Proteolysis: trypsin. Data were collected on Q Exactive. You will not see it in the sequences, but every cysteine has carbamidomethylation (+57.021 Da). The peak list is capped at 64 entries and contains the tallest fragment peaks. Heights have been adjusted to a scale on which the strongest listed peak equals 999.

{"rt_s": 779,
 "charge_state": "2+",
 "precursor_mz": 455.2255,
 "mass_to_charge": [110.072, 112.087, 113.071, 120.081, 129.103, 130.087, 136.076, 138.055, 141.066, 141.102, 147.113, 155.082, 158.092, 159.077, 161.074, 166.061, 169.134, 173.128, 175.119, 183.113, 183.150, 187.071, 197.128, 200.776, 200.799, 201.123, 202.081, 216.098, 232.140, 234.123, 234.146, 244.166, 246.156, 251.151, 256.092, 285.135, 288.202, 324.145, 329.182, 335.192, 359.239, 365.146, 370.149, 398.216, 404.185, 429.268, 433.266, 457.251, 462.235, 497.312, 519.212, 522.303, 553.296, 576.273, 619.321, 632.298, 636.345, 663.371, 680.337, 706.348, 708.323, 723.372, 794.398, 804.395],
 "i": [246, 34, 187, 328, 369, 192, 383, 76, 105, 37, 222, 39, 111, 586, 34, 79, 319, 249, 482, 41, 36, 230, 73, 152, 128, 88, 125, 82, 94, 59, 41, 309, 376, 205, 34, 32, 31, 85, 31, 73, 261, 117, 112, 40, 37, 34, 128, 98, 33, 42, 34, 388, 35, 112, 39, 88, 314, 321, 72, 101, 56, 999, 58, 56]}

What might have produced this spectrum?
DASNYIAR
ID confidence: 0.99

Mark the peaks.
175.119 y(1)
246.156 y(2)
359.239 y(3)
522.303 y(4)
636.345 y(5)
723.372 y(6)
187.071 b(2)
158.092 y(1)-NH3
619.321 y(5)-NH3
706.348 y(6)-NH3
256.092 b(3)-H2O
159.077 a(2)
202.081 int. SN
365.146 int. SNY
462.235 int. NYIA
112.087 immonium R-NH3
136.076 immonium Y

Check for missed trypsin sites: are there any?
Count: 0.

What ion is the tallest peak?
For m/z 723.372, the assignment is y(6): the last 6 residues (SNYIAR), charge 1+.